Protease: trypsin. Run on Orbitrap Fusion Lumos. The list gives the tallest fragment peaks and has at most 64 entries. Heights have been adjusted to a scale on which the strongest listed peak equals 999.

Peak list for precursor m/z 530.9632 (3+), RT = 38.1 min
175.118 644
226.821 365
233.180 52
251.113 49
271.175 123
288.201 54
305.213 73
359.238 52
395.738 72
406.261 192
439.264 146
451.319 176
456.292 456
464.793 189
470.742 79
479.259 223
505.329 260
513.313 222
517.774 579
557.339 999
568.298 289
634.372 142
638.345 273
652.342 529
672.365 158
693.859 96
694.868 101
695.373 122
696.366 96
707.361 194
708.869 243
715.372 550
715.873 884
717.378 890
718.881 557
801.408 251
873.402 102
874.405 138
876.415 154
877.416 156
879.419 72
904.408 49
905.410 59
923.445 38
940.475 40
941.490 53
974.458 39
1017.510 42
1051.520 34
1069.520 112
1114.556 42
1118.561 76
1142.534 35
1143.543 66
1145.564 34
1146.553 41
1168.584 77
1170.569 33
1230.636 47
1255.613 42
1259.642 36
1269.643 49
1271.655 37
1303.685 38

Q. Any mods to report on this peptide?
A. Yes (a TMTpro tag on the N-terminus).

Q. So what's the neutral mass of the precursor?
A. First m/z − 1.00728, then × 3: 1589.868 Da.

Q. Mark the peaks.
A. 175.118 [y1 +R], 288.201 [y2 +I], 359.238 [y3 +A], 456.292 [y4 +P], 557.339 [y5 +T], 672.365 [y6 +D], 801.408 [y7 +E], 479.259 [y8^2 +R], 406.261 [b1 +[TMTpro]-T], 505.329 [b2 +V], 634.372 [b3 +E], 395.738 [b4^2 +R], 517.774 [b6^2 +ED], 568.298 [b7^2 +T], 1303.685 [b9 +PA], 652.342 [b9^2], 271.175 [y2-NH3], 439.264 [y4-NH3], 940.475 [y8-NH3], 470.742 [y8-NH3^2], 1069.520 [y9-NH3], 1168.584 [y10-NH3], 1017.510 [b6-NH3], 1118.561 [b7-NH3], 305.213 [intact tag]

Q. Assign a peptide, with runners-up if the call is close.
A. [TMTpro]-TVEREDTPAIR, probability 0.99